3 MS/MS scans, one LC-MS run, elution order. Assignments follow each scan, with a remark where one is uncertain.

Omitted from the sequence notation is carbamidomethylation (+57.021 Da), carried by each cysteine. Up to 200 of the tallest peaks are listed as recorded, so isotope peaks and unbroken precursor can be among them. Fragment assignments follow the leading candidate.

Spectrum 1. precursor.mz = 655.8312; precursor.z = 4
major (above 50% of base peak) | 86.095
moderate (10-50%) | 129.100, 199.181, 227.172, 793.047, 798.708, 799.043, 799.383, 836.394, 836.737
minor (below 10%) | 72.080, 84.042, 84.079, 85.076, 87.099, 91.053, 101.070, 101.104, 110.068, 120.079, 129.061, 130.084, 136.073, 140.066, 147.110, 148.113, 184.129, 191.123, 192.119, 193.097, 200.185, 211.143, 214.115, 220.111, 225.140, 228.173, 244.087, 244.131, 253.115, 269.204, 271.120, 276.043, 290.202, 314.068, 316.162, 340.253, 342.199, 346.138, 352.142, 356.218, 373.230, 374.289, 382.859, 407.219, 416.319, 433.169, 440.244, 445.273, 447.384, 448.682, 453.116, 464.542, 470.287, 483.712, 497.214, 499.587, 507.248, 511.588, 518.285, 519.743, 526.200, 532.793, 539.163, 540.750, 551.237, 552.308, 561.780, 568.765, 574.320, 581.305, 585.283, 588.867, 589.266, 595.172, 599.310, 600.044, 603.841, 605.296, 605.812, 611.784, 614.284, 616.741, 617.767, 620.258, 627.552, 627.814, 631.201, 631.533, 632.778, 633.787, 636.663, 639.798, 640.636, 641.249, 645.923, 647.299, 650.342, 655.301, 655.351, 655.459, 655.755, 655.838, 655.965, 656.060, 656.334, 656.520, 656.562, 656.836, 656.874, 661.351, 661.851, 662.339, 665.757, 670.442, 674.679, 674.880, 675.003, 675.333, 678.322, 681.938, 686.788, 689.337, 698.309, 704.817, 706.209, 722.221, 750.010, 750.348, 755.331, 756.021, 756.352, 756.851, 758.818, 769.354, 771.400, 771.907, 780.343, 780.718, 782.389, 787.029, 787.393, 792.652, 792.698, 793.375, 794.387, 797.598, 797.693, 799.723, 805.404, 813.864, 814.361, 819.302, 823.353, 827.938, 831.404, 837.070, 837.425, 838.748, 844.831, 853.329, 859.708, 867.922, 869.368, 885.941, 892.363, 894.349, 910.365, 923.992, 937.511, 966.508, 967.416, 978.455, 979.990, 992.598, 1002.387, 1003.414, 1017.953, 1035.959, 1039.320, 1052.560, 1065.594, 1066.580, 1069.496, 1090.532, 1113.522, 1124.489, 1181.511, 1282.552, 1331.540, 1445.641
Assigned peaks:
imm(V): 72.080
imm(L/I): 86.095
imm(L/I) isotope: 87.099
imm(Q): 101.070
imm(H): 110.068
y1-NH3: 130.084
imm(Y): 136.073
y1: 147.110
y1 isotope: 148.113
a2: 199.181
a2 isotope: 200.185
b2: 227.172
b2 isotope: 228.173
DLI internal: 342.199
b3: 356.218
y7^2: 440.244
y4-H2O: 470.287
y9^2: 532.793
b5: 599.310
y11^2: 603.841
y12^2: 661.351
y12^2 isotope: 661.851
b18^3: 678.322
b12-H2O^2: 698.309
b14-H2O^2: 769.354
y14^2: 771.400
y14^2 isotope: 771.907
y15^2: 827.938
Rank 1: LLEQDNHDLGYDAAKGEYVDLIK at M+1 (prob. 55%)
Neutral mass: 2619.296 Da (M+1 peak)

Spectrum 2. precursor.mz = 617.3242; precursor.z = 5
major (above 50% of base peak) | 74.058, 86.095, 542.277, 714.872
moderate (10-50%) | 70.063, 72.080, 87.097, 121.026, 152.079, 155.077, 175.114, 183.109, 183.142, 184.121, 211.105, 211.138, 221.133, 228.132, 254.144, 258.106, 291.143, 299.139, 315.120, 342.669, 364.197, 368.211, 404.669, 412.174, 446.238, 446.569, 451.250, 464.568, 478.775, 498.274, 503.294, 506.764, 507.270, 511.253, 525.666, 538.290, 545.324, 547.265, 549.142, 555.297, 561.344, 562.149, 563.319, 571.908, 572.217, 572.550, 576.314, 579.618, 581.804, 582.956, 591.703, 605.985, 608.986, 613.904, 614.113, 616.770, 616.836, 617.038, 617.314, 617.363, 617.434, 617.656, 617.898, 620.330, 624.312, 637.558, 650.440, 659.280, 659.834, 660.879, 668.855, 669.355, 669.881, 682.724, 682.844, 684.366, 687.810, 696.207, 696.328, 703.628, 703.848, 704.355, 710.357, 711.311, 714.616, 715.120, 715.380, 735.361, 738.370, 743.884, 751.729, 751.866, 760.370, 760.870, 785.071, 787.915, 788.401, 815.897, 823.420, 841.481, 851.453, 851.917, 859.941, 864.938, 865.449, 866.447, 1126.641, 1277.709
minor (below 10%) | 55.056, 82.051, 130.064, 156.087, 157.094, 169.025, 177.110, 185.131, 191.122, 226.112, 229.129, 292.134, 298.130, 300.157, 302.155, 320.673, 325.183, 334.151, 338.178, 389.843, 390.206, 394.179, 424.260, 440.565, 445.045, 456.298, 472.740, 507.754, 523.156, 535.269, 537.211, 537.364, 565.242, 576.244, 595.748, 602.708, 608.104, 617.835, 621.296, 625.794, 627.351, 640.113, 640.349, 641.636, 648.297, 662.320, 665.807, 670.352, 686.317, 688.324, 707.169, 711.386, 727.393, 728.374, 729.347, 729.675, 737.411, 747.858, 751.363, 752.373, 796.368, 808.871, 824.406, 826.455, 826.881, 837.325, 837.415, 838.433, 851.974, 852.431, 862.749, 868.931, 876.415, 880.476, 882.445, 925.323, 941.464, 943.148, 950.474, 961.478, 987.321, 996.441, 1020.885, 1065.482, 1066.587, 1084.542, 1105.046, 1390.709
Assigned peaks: no ion series assigned
Rank 1: no peptide assigned
Neutral mass: 3081.585 Da

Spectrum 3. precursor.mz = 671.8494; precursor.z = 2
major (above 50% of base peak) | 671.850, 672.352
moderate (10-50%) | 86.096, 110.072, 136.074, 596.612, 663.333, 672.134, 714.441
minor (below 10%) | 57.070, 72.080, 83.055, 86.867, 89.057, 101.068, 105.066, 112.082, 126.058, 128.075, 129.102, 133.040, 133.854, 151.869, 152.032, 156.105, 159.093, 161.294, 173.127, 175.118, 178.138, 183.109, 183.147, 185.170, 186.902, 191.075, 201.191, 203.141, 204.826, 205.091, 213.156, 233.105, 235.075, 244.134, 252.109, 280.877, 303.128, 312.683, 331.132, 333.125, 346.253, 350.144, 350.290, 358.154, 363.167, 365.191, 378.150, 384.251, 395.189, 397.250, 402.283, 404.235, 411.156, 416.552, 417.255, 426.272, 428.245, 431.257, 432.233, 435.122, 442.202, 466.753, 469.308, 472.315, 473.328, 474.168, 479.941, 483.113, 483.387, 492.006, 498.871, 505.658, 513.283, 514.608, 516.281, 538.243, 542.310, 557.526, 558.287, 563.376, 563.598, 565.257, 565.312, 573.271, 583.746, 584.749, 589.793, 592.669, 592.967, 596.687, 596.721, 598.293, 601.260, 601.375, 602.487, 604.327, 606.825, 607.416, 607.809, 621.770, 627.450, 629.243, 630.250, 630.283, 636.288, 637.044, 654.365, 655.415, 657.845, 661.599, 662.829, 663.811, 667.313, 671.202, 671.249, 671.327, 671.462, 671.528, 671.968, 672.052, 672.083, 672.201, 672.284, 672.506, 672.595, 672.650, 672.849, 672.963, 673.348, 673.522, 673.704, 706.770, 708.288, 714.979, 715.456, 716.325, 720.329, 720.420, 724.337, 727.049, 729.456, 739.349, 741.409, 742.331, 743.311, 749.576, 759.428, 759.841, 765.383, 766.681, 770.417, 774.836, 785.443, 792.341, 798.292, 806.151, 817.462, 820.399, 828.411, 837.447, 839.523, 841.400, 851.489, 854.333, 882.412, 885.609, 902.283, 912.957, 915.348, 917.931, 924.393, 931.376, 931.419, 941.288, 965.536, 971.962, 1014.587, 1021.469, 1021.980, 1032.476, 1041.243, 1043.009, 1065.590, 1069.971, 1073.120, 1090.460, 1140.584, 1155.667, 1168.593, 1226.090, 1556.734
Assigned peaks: no ion series assigned
Rank 1: no confident match
Neutral mass: 1341.684 Da

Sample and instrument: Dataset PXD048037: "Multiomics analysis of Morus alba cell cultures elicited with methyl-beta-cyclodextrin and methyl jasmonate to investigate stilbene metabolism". The sample under study is from Morus alba. The sample: material: suspension culture cells; extract: total protein, phenol extraction, tryptic digest; time: 72 h. Proteins were digested with trypsin. Instrument used: 6550 iFunnel Q-TOF LC/MS. Fragmentation used: CID.